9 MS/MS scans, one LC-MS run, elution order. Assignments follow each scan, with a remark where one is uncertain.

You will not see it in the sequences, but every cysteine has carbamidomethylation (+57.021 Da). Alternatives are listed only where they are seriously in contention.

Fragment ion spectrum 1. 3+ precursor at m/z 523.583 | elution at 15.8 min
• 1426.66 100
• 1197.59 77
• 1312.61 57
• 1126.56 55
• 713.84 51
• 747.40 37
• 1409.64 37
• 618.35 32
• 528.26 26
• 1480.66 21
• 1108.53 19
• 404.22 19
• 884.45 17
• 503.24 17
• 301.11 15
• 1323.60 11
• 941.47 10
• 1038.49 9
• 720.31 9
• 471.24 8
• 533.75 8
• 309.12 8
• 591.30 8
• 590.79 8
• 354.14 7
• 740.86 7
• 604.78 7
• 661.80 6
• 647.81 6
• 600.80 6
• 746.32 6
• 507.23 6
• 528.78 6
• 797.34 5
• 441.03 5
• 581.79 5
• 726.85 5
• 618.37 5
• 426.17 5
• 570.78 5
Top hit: AANDAANGHETLTGAR
Certainty: 0.99
Precursor neutral mass: 1567.727 Da | Termini: one end was not made by the enzyme
Ions assigned:
1426.66 → y(14)
1197.59 → y(12)
1312.61 → y(13)
1126.56 → y(11)
713.84 → y(14)++
747.40 → y(7)
1409.64 → y(14)-NH3
618.35 → y(6)
528.26 → y(10)++
1480.66 → y(15)-NH3
1108.53 → y(11)-H2O
404.22 → y(4)
884.45 → y(8)
301.11 → internal-AND
1323.60 → b(14)
941.47 → y(9)
1038.49 → y(10)-NH3
471.24 → y(9)++
591.30 → y(12)-NH3++ iso1
590.79 → y(12)-NH3++
354.14 → b(4)-H2O
647.81 → y(13)-H2O++
426.17 → b(5)-NH3

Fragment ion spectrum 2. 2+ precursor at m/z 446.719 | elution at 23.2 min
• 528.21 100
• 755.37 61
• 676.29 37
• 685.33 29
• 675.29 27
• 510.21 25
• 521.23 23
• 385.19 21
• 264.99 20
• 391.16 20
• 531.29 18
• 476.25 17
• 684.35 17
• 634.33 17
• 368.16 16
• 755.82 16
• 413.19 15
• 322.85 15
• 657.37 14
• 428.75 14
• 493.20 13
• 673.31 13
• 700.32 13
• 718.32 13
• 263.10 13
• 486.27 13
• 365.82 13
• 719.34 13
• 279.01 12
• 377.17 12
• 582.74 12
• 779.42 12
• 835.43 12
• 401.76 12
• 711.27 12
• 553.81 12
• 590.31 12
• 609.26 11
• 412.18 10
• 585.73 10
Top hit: HAGFDFAK
Certainty: 0.98
Precursor neutral mass: 891.423 Da | Termini: one end was not made by the enzyme
Ions assigned:
528.21 → b(5)
755.37 → y(7)
675.29 → b(6)
510.21 → b(5)-H2O
385.19 → a(4)
684.35 → y(6)
413.19 → b(4)

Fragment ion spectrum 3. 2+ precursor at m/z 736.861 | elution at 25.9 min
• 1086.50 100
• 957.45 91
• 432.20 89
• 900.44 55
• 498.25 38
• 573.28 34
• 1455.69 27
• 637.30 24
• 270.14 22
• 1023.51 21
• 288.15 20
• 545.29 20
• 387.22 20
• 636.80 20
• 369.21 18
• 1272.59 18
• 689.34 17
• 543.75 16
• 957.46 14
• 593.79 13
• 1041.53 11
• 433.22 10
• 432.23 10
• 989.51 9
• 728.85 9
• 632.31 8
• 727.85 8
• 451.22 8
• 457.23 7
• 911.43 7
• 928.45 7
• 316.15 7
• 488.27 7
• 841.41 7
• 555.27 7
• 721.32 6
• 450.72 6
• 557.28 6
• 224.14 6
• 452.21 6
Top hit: SLSVEGPNGSIPCR
Certainty: 0.99
Precursor neutral mass: 1471.707 Da | Termini: one end was not made by the enzyme
Ions assigned:
1086.50 → y(10)
432.20 → y(3)
900.44 → y(8)
498.25 → b(5)-H2O
573.28 → b(6)
637.30 → y(12)++ iso1
270.14 → b(3)-H2O
1023.51 → b(11)-H2O
288.15 → b(3)
545.29 → y(4)
387.22 → b(4)
636.80 → y(12)++
369.21 → b(4)-H2O
1272.59 → y(12)
689.34 → y(6)
543.75 → y(10)++
957.46 → y(9)
1041.53 → b(11)
632.31 → y(5)
727.85 → precursor-H2O++
928.45 → b(10)
316.15 → internal-SVE
841.41 → b(9)
555.27 → b(6)-H2O
450.72 → y(8)++

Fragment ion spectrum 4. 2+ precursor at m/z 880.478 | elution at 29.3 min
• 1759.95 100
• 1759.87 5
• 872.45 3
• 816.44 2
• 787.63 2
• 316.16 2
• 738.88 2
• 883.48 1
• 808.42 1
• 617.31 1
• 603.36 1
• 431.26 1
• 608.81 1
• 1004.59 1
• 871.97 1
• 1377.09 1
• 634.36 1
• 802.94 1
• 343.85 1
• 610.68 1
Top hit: GVKPAMDRDFVIANVK
Certainty: 0.55
Precursor neutral mass: 1758.941 Da
Ions assigned:
1759.95 → precursor
431.26 → y(4)
608.81 → b(11)++
871.97 → precursor-NH3++

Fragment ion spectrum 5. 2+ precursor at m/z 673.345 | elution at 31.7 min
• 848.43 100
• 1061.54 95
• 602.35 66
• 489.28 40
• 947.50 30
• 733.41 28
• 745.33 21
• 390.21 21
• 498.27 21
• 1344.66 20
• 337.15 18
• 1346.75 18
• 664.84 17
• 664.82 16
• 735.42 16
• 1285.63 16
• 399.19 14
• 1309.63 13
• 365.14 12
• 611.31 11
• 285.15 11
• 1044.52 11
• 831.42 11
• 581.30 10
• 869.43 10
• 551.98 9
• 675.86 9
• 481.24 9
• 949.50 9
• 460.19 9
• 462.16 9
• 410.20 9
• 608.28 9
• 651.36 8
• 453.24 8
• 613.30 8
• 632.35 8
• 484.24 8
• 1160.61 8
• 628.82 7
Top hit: ANVNVDMIVQSR
Certainty: 0.99
Precursor neutral mass: 1344.675 Da | Termini: one end was not made by the enzyme
Ions assigned:
848.43 → y(7)
1061.54 → y(9)
602.35 → y(5)
489.28 → y(4)
947.50 → y(8)
733.41 → y(6)
390.21 → y(3)
498.27 → b(5)
664.84 → precursor-NH3++
285.15 → b(3)
1044.52 → y(9)-NH3
481.24 → b(5)-NH3
460.19 → internal-NVDM
613.30 → b(6)
1160.61 → y(10)
628.82 → y(11)-H2O++

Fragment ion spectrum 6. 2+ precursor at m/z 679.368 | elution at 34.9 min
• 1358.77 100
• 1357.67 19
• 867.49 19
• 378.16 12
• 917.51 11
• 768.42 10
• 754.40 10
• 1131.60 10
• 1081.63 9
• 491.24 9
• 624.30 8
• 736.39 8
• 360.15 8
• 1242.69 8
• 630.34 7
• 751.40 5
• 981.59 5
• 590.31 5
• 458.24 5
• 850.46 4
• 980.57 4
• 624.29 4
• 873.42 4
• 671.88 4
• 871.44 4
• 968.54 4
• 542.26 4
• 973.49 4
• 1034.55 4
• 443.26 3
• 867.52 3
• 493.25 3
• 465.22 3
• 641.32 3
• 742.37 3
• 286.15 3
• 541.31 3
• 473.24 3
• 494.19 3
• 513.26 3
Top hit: LLIQNGEVITGSN
Certainty: 0.90
Precursor neutral mass: 1356.721 Da | Termini: one end was not made by the enzyme
Ions assigned:
867.49 → b(8)
378.16 → y(4)
768.42 → b(7)
1081.63 → b(10)
491.24 → y(5)
360.15 → y(4)-H2O
751.40 → b(7)-NH3
590.31 → y(6)
850.46 → b(8)-NH3
980.57 → b(9)

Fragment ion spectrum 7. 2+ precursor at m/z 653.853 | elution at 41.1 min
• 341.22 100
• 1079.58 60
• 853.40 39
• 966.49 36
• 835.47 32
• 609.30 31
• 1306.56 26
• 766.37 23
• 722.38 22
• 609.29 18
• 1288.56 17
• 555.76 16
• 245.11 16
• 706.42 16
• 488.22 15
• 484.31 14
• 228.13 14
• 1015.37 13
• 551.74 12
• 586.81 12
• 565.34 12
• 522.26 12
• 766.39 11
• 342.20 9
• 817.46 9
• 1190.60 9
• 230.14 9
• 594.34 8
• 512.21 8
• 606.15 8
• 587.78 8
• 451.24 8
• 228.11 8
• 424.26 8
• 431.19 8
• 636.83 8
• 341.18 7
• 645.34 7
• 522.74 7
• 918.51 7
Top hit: VQLLSALAHEPE
Certainty: 0.90
Precursor neutral mass: 1305.691 Da | Termini: one end was not made by the enzyme
Ions assigned:
341.22 → b(3)
1079.58 → y(10)
853.40 → y(8)
966.49 → y(9)
766.37 → y(7)
245.11 → y(2)
228.13 → b(2)
1190.60 → y(11)-NH3
645.34 → precursor-NH3++

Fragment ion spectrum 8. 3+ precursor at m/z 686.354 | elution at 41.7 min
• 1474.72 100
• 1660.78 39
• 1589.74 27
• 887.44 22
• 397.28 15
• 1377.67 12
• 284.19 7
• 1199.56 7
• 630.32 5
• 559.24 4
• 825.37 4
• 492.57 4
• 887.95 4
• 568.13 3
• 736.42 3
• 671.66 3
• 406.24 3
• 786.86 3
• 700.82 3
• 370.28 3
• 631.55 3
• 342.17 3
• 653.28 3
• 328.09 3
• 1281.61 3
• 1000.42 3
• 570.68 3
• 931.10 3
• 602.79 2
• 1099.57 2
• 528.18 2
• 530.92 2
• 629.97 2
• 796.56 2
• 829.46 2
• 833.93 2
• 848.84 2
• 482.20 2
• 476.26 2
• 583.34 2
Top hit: GLILADPPALVGDHEGPEEK
Certainty: 0.90
Precursor neutral mass: 2056.040 Da | Termini: one end was not made by the enzyme
Ions assigned:
1474.72 → y(14)
1660.78 → y(16)
1589.74 → y(15)
887.44 → y(17)++
397.28 → b(4)
1377.67 → y(13)
284.19 → b(3)
825.37 → y(7)
786.86 → y(15)-NH3++
583.34 → b(6)

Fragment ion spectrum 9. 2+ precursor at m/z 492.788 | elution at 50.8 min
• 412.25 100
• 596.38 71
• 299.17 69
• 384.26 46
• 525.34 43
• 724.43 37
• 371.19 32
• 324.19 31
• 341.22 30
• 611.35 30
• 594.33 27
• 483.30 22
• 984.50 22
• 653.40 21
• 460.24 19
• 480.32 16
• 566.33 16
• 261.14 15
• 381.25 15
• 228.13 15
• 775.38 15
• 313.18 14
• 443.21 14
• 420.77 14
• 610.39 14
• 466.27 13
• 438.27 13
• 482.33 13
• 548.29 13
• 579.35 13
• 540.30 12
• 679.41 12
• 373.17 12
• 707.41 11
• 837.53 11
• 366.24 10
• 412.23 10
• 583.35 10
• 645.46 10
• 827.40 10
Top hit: AINIIAQLE
Certainty: 0.99
Precursor neutral mass: 983.561 Da | Termini: one end was not made by the enzyme
Ions assigned:
412.25 → b(4)
596.38 → b(6)
299.17 → b(3)
384.26 → a(4)
525.34 → b(5)
724.43 → b(7)
371.19 → y(3)-H2O
460.24 → y(4)
261.14 → y(2)
228.13 → internal-IN
443.21 → y(4)-NH3
579.35 → b(6)-NH3
707.41 → b(7)-NH3
837.53 → b(8)

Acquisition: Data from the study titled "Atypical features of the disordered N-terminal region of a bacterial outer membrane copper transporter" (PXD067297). Taxonomy: Caulobacter vibrioides NA1000. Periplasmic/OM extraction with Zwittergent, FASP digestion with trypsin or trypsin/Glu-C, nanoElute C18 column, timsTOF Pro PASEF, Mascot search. The sample: strain: NA1000; medium: PYE. The proteins had been digested by trypsin. Mass spectrometer: timsTOF Pro.